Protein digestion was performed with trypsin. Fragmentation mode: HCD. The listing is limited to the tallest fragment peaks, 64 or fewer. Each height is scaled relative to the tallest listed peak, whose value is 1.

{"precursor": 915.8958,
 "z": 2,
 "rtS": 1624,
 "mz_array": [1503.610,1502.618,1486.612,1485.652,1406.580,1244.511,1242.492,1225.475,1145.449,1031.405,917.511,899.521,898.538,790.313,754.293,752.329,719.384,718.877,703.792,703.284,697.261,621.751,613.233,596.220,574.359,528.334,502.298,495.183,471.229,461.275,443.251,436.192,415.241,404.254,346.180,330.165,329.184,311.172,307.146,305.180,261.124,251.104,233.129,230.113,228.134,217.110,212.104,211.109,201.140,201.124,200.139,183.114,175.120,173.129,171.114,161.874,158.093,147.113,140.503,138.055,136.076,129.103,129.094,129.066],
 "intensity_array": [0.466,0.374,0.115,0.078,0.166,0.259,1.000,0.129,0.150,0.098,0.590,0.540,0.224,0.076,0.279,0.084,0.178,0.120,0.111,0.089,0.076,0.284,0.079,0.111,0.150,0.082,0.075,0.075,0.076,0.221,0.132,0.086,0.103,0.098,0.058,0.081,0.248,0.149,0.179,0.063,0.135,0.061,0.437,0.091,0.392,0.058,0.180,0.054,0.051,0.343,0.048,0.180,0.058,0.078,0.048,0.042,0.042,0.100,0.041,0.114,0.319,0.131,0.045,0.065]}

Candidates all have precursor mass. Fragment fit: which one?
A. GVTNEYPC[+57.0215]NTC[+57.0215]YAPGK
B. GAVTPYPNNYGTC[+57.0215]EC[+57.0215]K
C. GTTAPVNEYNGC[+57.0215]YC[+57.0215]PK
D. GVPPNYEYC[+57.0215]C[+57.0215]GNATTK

Candidate B: GAVTPYPNNYGTC[+57.0215]EC[+57.0215]K.

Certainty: 99%
What each peak is: 147.113 y(1) | 307.146 y(2) | 436.192 y(3) | 596.220 y(4) | 697.261 y(5) | 754.293 y(6) | 1031.405 y(8) | 1145.449 y(9) | 1242.492 y(10) | 621.751 y(10)++ | 703.284 y(11)++ | 1502.618 y(12) | 129.066 b(2) | 228.134 b(3) | 329.184 b(4) | 129.103 y(1)-H2O | 1225.475 y(10)-NH3 | 613.233 y(10)-NH3++ | 311.172 b(4)-H2O | 200.139 a(3) | 136.076 imm. Y | 703.792 y(11)++ M+1 | 1503.610 y(12) M+1